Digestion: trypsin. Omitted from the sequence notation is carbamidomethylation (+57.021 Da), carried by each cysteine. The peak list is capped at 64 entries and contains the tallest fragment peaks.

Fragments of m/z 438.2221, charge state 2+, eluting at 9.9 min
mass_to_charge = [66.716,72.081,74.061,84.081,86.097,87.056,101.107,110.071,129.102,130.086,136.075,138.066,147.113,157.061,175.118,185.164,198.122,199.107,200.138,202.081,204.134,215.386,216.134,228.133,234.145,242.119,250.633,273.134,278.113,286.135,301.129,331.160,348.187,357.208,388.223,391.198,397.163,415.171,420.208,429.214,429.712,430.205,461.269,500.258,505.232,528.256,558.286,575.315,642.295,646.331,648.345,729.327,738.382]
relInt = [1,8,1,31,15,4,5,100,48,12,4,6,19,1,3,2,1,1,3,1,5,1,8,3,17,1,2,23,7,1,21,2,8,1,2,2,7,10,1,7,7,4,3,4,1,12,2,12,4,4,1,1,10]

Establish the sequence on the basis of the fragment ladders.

A neutral mass of 874.430 Da follows from the precursor at m/z 438.2221 with charge 2+.

Here is the y series, read from the C-terminus and starting from water plus a proton (19.018):
y1 147.113: +128.095 = K
y2 234.145: +87.032 = S
y3 348.187: +114.042 = N
y4 461.269: +113.082 = L/I
y5 575.315: +114.046 = N
y6 738.382: +163.067 = Y
From the end of the y ladder to the whole peptide (MH+): 137.05 = H

b series | from N-terminus | start H+ (1.007):
b2 301.129: +300.122 = a gap that fits H + Y, or N + W (order open)
b3 415.171: +114.042 = N
b4 528.256: +113.085 = L/I
b5 642.295: +114.039 = N
b6 729.327: +87.032 = S
From the end of the b ladder to the whole peptide (MH+, less water): 128.10 = K

The peptide in the match is HYNINSK, at 874.430 Da by calculation. The steps do not tell L from I, so the letters chosen there are not shown by the ladders.

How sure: 99%
Ion assignments: 110.071 imm(H); 129.102 y1-H2O; 84.081 imm(K-NH3); 273.134 a2; 301.129 b2; 147.113 y1; 234.145 y2; 86.097 imm(L/I); 575.315 y5; 130.086 y1-NH3; 528.256 b4; 738.382 y6; 415.171 b3; 348.187 y3; 216.134 y2-H2O; 278.113 internal YN; 429.712 p-NH3(2+); 429.214 p-H2O(2+); 397.163 b3-H2O; 101.107 imm(K); 87.056 imm(N); 642.295 b5; 500.258 a4; 136.075 imm(Y); 228.133 internal NI; 461.269 y4; 200.138 internal NI-CO; 331.160 y3-NH3; 391.198 internal YNI; 558.286 y5-NH3; 729.327 b6; 202.081 internal NS